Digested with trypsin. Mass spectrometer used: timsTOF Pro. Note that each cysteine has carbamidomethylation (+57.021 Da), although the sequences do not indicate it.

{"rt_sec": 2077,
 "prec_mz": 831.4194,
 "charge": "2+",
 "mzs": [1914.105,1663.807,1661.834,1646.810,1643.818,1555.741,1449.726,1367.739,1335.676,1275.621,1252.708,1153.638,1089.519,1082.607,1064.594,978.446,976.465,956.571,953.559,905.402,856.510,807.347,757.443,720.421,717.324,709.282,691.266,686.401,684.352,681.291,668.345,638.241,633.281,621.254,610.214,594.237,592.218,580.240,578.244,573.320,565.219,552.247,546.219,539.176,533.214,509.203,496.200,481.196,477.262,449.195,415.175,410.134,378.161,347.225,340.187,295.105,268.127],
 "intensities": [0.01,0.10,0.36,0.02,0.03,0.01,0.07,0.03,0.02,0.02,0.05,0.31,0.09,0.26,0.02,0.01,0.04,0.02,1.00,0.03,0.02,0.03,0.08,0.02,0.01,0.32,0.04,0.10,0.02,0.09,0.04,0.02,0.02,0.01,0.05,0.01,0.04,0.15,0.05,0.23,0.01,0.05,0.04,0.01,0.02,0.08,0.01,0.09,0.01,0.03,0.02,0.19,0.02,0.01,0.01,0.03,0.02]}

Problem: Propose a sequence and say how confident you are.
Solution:
1. MYDVAEPVALPELSK - very strong, 99%

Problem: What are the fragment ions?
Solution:
mz,ion
347.225,y3+
573.320,y5+
686.401,y6+
757.443,y7+
856.510,y8+
953.559,y9+
1082.607,y10+
1153.638,y11+
1252.708,y12+
1367.739,y13+
295.105,b2+
410.134,b3+
509.203,b4+
580.240,b5+
709.282,b6+
905.402,b8+
1089.519,b10+
1064.594,y10-H2O+
691.266,b6-H2O+
552.247,a5+
681.291,a6+
1661.834,p+
340.187,LPE internal
378.161,YDV internal

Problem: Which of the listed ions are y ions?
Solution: y3, y5, y6, y7, y8, y9, y10, y11, y12 and y13.

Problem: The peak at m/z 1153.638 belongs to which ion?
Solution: Identity of m/z 1153.638: y11+ - the last 11 residues (AEPVALPELSK), charge 1+.